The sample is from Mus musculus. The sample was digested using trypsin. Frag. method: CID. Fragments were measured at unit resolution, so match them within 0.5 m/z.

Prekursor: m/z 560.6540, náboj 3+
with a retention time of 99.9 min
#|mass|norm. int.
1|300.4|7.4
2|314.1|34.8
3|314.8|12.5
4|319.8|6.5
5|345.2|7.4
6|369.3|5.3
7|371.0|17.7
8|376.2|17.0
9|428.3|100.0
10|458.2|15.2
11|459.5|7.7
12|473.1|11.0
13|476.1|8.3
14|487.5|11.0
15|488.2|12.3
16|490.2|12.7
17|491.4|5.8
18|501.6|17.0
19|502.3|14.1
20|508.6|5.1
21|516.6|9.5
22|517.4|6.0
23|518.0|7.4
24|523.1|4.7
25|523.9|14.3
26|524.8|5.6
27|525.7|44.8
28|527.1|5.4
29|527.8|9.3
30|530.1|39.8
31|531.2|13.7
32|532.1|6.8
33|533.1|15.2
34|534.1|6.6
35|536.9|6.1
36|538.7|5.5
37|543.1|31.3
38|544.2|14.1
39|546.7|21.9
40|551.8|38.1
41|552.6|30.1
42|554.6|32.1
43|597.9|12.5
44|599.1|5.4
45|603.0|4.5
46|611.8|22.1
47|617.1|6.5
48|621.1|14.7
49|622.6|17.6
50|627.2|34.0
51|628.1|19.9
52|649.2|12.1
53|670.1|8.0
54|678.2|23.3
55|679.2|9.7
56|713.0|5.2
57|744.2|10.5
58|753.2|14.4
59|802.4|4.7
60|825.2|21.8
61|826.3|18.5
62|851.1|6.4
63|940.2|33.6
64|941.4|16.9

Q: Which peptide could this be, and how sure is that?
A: [TMT6plex]-LFHIDFGYILGR
Certainty: 99%

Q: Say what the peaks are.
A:
mz,ion
314.1,b3^2+
345.2,y3
428.3,b5^2+
458.2,y4
490.2,b2
501.6,b6^2+
527.1,y9^2+
530.1,b7^2+
554.6,prec-H2O^3+
611.8,b8^2+
621.1,y5
627.2,b3
678.2,y6
679.2,y6 iso1
744.2,b11-H2O^2+
753.2,b11^2+
825.2,y7
940.2,y8
941.4,y8 iso1

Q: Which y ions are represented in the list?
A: y3, y4, y5, y6, y7, y8 and y9.

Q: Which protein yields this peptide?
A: Phosphatidylinositol 3-kinase catalytic subunit type 3 (Pik3c3, Q6PF93), residues 757 to 768.

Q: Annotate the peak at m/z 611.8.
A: The ion b8^2+ accounts for m/z 611.8: the first 8 residues (LFHIDFGY), charge 2+.